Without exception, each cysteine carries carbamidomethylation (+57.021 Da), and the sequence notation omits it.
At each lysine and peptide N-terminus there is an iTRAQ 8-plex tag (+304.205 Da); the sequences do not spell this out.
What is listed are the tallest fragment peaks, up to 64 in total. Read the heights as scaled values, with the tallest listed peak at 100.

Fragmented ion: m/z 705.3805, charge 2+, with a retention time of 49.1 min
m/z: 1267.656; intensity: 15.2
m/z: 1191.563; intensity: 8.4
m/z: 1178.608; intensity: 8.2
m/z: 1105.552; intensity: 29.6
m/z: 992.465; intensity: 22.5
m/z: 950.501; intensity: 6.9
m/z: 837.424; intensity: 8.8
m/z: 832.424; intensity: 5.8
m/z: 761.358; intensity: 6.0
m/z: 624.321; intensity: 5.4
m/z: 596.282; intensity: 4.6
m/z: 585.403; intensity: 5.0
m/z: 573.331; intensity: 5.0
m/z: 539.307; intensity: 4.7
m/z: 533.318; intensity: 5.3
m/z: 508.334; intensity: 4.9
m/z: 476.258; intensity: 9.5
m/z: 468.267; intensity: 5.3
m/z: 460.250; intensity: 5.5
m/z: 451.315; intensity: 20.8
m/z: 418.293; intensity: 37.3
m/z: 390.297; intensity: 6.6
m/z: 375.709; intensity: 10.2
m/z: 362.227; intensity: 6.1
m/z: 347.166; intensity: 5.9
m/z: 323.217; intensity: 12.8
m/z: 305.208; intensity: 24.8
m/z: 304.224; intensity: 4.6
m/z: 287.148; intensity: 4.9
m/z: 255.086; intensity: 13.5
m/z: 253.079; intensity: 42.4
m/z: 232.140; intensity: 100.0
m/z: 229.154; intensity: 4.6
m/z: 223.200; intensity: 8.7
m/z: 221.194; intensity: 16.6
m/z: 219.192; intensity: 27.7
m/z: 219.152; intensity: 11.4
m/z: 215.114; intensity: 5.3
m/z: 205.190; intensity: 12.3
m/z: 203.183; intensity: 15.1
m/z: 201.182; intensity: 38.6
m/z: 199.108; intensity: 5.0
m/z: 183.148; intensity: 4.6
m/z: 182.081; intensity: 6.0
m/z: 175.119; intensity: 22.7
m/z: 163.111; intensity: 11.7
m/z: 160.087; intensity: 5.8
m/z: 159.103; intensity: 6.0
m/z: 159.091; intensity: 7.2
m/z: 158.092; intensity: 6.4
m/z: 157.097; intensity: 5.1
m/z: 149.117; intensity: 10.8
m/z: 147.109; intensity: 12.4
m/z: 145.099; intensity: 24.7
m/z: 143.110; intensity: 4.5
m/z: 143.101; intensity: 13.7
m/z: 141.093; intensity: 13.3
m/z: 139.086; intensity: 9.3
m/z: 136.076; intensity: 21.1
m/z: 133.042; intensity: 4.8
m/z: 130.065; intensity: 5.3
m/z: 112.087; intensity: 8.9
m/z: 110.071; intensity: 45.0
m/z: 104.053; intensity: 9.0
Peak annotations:
m/z 175.119: y1 +R
m/z 232.140: y2 +G
m/z 347.166: y3 +D
m/z 460.250: y4 +L
m/z 573.331: y5 +L
m/z 832.424: y7 +QM
m/z 992.465: y8 +C
m/z 418.293: b1 +L
m/z 837.424: b4 +CQM
m/z 950.501: b5 +L
m/z 1178.608: b7 +LD
m/z 158.092: y1-NH3
m/z 215.114: y2-NH3
m/z 390.297: a1
m/z 104.053: imm(M)
m/z 112.087: imm(R-NH3)
m/z 133.042: imm(C(cam))
Peptide call: LCQMLLDGR
Chance of being right: 0.99
Theoretical neutral mass: 1408.7473 Da
Precursor error: -0.6 ppm
Bonds covered: 7 of 8
Source protein: C type lectin containing domain protein (C7M84_007350, A0A423TCJ2)
Taxon: Penaeus vannamei
Precursor neutral mass: 1408.746 Da

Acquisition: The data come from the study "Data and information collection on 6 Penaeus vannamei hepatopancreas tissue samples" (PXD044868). Taxonomy: Penaeus vannamei. Conditions of this sample: material: hepatopancreas; treatment: white spot syndrome virus infection; time: 12 h post infection. The protease here was trypsin. Spectrometer: Q Exactive HF.